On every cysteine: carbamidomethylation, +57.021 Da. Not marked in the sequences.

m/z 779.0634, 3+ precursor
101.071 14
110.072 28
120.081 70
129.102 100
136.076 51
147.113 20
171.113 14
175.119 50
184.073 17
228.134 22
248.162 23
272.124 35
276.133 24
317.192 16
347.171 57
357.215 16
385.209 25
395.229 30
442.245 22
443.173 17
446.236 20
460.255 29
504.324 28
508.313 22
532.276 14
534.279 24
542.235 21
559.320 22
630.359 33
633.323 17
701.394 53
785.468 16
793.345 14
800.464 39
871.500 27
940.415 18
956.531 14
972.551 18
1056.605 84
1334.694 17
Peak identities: y1 +R 175.119, y3 +AA 317.192, y4 +E 446.236, y5 +L 559.320, y6 +A 630.359, y7 +A 701.394, y8 +V 800.464, y9 +A 871.500, y10 +T 972.551, y14 1334.694, b2 +QF 276.133, b3 +A 347.171, b4 +I 460.255, b4-H2O 442.245, a1 101.071, int. AV 171.113, int. EAA 272.124, int. AALE 385.209, int. PACN 443.173, imm F 120.081
Top candidate: QFAIPACNVTSSSTAVAALEAAR
Match probability: 99%
Alternatives: none
Calculated mass: 2334.1638 Da
Error: +2.0 ppm
Share of listed intensity explained: 51%
Cleavages seen: 13 of 22
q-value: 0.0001
Source protein: Fructose-bisphosphate aldolase (fba, P53444)

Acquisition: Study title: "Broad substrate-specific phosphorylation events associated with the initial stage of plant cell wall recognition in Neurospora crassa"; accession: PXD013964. The sample originates from Neurospora crassa. Digest: trypsin. MS/MS acquired on Q Exactive.